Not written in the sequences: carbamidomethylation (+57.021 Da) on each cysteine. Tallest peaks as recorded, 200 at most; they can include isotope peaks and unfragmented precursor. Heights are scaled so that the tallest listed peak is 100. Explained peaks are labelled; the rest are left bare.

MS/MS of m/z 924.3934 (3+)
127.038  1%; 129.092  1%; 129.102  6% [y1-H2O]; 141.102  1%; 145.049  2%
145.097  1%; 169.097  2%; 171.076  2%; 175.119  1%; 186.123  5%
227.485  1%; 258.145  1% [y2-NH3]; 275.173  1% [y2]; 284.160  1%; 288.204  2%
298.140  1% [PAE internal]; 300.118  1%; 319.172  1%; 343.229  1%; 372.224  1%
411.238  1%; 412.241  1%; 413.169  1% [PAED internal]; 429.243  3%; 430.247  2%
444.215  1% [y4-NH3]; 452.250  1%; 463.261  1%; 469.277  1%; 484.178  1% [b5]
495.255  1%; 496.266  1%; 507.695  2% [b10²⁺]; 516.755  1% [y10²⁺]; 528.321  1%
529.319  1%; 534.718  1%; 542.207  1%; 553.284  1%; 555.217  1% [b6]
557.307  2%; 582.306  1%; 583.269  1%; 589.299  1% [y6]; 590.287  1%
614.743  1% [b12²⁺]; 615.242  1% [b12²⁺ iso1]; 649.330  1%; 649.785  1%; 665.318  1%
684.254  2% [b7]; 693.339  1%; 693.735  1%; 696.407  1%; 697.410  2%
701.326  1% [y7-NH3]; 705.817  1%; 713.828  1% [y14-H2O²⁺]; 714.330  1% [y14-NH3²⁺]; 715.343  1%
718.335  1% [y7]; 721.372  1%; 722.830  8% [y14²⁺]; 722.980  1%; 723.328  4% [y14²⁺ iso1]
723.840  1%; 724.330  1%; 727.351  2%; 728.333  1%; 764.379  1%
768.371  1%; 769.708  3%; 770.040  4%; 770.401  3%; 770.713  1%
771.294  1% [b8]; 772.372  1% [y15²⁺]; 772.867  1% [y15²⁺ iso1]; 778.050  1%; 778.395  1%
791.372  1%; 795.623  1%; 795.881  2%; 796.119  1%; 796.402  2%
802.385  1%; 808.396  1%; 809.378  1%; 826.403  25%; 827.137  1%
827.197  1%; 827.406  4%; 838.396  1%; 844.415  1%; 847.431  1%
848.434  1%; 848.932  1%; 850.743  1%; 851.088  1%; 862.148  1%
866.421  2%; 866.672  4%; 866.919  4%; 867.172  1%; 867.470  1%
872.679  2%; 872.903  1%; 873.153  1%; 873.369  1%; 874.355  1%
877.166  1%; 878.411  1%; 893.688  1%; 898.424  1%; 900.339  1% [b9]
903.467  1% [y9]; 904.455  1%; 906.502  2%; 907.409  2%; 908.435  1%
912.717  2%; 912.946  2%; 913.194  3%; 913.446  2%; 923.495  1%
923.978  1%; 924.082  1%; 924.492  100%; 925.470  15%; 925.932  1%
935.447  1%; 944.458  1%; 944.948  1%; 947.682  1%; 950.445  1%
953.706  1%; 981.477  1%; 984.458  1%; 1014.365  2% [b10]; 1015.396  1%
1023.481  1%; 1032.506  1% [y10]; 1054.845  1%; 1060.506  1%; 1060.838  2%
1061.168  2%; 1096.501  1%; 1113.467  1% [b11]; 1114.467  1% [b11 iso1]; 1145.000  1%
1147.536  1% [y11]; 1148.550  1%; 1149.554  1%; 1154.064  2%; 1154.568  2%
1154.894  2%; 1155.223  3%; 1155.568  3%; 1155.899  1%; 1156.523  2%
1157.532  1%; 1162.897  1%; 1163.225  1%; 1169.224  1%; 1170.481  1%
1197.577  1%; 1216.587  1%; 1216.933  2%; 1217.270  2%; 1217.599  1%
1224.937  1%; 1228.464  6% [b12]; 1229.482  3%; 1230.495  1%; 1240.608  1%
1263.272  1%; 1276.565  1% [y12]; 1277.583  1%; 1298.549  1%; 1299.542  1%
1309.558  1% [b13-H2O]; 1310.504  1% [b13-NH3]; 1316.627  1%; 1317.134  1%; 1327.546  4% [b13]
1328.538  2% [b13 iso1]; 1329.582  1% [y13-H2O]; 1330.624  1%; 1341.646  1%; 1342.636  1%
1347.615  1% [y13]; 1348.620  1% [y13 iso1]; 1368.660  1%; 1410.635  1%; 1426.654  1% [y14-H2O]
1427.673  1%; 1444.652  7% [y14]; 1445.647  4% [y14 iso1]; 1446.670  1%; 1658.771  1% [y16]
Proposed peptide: GSSDHAESENVDVPAEDEGKEGAGEQK
Probability: 99%
Calculated monoisotopic mass: 2770.1802 Da | Precursor error: -7.9 ppm | Intensity explained: 19% | Protein match: Interleukin enhancer binding factor 3 (ILF3, F1MMA0) | Taxon: Bos taurus | Precursor neutral mass: 2770.158 Da | Residues the ladder does not order: G1-H5, G19-K20, G22-E25, Q26-K27

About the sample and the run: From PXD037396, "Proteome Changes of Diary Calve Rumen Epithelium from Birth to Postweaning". The specimen is from Bos taurus. The study follows how the rumen epithelium of dairy calves changes in protein make-up from birth to after weaning. Male Holstein calves were sampled at day 0, 30, 60 and 90 of age, five per age. Their rumen epithelium was profiled by label-free shotgun proteomics. The sample: strain: Holstein; material: rumen epithelium. Digestion: trypsin. The mass spectrometer used was Q Exactive HF, with HCD as the fragmentation method.